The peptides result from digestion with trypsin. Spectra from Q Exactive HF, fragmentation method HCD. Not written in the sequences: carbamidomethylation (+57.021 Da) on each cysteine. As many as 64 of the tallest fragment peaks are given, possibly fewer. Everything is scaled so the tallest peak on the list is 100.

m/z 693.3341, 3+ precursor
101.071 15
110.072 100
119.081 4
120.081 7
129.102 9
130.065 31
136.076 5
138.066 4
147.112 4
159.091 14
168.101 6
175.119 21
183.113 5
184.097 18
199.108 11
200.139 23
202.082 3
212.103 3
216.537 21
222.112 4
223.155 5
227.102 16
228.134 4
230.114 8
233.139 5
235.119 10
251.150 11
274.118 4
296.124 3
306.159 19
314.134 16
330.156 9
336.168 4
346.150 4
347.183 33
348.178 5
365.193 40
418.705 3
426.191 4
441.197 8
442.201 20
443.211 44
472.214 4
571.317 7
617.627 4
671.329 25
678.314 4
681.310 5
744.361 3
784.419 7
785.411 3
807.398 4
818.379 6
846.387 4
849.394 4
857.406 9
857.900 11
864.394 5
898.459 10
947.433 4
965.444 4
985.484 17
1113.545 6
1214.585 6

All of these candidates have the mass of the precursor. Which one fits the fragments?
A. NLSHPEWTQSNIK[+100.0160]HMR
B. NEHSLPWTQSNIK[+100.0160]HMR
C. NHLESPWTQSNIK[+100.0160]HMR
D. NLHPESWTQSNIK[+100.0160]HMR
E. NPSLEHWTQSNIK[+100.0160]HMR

D
Matches among the b and y ions: 16 for A, 15 for B, 17 for C, 19 for D and 16 for E.

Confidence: 0.99
Assignments: 101.071 imm Q, 110.072 imm H, 159.091 imm W, 175.119 y1, 199.108 int(PE-CO), 200.139 a2, 202.082 int(SN), 212.103 int(TQ-H2O), 222.112 y3^2, 223.155 int(LH-CO), 227.102 int(PE), 228.134 b2, 230.114 int(TQ), 235.119 int(HP), 251.150 int(LH), 274.118 int(SW), 296.124 int(PES-H2O), 306.159 y2, 314.134 int(PES), 336.168 y4^2, 347.183 b3-H2O, 365.193 b3, 426.191 y3-NH3, 443.211 y3, 617.627 y14^3, 671.329 y4, 678.314 b6, 744.361 y11^2, 784.419 y5, 818.379 b13^2, 846.387 b7-H2O, 857.406 y13^2, 857.900 y13^2 13C, 864.394 b7, 898.459 y6, 947.433 b8-H2O, 965.444 b8, 985.484 y7, 1113.545 y8, 1214.585 y9